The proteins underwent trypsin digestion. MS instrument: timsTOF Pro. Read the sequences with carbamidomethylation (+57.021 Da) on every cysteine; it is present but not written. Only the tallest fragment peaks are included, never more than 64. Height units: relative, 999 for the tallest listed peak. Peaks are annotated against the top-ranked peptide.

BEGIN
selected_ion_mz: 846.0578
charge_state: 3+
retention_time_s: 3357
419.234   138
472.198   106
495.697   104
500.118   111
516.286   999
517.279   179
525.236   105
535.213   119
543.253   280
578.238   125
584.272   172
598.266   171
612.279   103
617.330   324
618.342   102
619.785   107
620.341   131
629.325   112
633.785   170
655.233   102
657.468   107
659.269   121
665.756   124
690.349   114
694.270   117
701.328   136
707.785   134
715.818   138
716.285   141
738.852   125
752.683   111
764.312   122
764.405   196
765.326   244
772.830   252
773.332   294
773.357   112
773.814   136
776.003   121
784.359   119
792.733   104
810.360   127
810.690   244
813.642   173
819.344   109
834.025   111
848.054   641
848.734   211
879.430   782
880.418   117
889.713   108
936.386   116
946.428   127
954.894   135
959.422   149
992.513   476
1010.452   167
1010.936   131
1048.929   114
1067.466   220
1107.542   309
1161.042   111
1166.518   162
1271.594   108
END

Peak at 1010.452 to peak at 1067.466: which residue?
Gap 57.014: glycine (G), residue mass 57.021.

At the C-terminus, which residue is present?
R, arginine.

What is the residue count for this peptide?
Number of residues: 22.

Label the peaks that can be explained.
419.23 = y3 +PFR, 516.29 = y4 +P, 617.33 = y5 +T, 764.41 = y6 +F, 879.43 = y7 +D, 992.51 = y8 +I, 1107.54 = y9 +D, 784.36 = b7, 1010.45 = b9 +PE, 1067.47 = b10 +G, 598.27 = b11^2 +Q, 633.79 = b12^2 +A, 772.83 = b14^2 +YD, 1010.94 = b18^2, 525.24 = b10-H2O^2, 764.31 = b14-NH3^2, 773.33 = b14^2 M+1

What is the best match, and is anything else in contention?
  ITYHPDGPEGQAYDIDFTPPFR (confidence 0.99)

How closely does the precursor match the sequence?
Theory gives m/z 846.0642; the error is then -7.5 ppm.

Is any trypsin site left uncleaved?
No, none.

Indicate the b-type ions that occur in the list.
b7, b9, b10, b11, b12, b14 and b18.